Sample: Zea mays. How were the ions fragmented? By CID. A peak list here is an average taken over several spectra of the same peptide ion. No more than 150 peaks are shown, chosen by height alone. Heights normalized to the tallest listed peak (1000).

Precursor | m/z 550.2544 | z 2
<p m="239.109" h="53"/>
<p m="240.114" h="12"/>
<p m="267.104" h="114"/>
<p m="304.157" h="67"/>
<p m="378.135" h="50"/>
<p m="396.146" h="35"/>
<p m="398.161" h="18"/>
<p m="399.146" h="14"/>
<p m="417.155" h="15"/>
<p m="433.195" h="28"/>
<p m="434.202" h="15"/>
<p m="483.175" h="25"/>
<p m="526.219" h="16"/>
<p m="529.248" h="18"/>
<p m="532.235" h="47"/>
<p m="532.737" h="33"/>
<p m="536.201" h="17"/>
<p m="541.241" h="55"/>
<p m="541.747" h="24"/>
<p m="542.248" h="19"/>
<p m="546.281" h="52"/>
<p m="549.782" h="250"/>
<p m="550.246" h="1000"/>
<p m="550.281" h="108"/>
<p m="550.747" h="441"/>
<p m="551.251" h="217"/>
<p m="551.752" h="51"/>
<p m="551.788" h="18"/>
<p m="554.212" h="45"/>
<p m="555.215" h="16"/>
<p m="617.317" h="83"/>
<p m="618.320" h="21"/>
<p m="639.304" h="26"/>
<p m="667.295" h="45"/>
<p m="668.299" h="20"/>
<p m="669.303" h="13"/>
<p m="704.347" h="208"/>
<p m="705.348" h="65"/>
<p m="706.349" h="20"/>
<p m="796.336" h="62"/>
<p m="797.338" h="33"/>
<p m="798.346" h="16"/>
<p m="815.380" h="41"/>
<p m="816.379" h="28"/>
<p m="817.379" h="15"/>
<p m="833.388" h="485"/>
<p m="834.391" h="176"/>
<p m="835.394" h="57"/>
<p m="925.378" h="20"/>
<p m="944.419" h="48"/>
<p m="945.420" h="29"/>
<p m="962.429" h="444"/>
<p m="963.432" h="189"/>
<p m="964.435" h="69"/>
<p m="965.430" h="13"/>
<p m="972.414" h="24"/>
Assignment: HEESAIEER
Match probability: 99%
Modifications: none
Monoisotopic mass: 1098.4942 Da
Backbone bonds with an ion: 8 of 8
Interpreted peaks:
* 550.246 = precursor^2+
* 833.388 = y7
* 962.429 = y8
* 550.747 = precursor^2+ isotope
* 551.251 = precursor^2+ 2nd isotope
* 704.347 = y6
* 963.432 = y8 isotope
* 834.391 = y7 isotope
* 267.104 = b2
* 617.317 = y5
* 964.435 = y8 2nd isotope
* 304.157 = y2
* 705.348 = y6 isotope
* 796.336 = b7
* 835.394 = y7 2nd isotope
* 541.241 = precursor-H2O^2+
* 239.109 = a2
* 546.281 = y4
* 551.752 = precursor^2+ 3rd isotope
* 378.135 = b3-H2O
* 944.419 = y8-H2O
* 554.212 = b5
* 667.295 = b6
* 815.380 = y7-H2O
* 396.146 = b3
* 797.338 = b7 isotope
* 945.420 = y8-H2O isotope
* 433.195 = y3
* 816.379 = y7-H2O isotope
* 639.304 = a6
* 483.175 = b4
* 541.747 = precursor-H2O^2+ isotope
* 618.320 = y5 isotope
* 668.299 = b6 isotope
* 706.349 = y6 2nd isotope
* 925.378 = b8
* 542.248 = precursor-H2O^2+ 2nd isotope
* 536.201 = b5-H2O
* 798.346 = b7 2nd isotope
* 526.219 = a5
* 555.215 = b5 isotope
* 434.202 = y3 isotope
* 417.155 = internal-EESA
* 817.379 = y7-H2O 2nd isotope
* 669.303 = b6 2nd isotope
* 965.430 = y8 3rd isotope
* 240.114 = a2 isotope